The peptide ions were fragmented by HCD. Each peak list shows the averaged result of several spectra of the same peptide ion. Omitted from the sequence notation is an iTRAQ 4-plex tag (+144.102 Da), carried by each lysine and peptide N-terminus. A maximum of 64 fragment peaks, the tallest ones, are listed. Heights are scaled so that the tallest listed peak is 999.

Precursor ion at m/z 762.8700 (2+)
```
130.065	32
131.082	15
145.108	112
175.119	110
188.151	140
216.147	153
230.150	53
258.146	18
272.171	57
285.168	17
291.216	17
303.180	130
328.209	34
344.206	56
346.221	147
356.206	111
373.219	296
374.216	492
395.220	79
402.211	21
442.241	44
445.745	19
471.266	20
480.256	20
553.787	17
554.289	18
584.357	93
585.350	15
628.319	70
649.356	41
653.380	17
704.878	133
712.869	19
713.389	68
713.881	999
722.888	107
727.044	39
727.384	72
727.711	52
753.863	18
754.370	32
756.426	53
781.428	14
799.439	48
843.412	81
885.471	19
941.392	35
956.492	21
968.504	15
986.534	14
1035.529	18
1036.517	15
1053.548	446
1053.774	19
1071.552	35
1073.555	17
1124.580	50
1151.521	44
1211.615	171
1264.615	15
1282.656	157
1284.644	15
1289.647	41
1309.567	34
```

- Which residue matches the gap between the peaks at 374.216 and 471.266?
  The spacing comes out at 97.050. That corresponds to proline (P), residue mass 97.053.

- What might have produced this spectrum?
  1. ASAPISQWS(ph)PTR - 0.98

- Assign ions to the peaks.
  175.119 is y1 | 373.219 is y3 | 941.392 is y7 | 1151.521 is y9 | 1309.567 is y11 | 216.147 is b1 | 303.180 is b2 | 374.216 is b3 | 471.266 is b4 | 584.357 is b5 | 799.439 is b7 | 442.241 is y4-H3PO4 | 628.319 is y5-H3PO4 | 843.412 is y7-H3PO4 | 956.492 is y8-H3PO4 | 1053.548 is y9-H3PO4 | 1124.580 is y10-H3PO4 | 1211.615 is y11-H3PO4 | 285.168 is b2-H2O | 356.206 is b3-H2O | 653.380 is b6-H2O | 781.428 is b7-H2O | 968.504 is b8-NH3 | 188.151 is a1 | 346.221 is a3 | 713.881 is prec-H3PO4^2+ | 753.863 is prec-H2O^2+ | 754.370 is prec-NH3^2+ | 145.108 is intact tag

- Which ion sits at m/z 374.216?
  The peak at m/z 374.216 comes from b3, that is, the first 3 residues (ASA), charge 1+.

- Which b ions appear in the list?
  b1, b2, b3, b4, b5 and b7.

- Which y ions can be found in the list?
  y1, y3, y7, y9 and y11.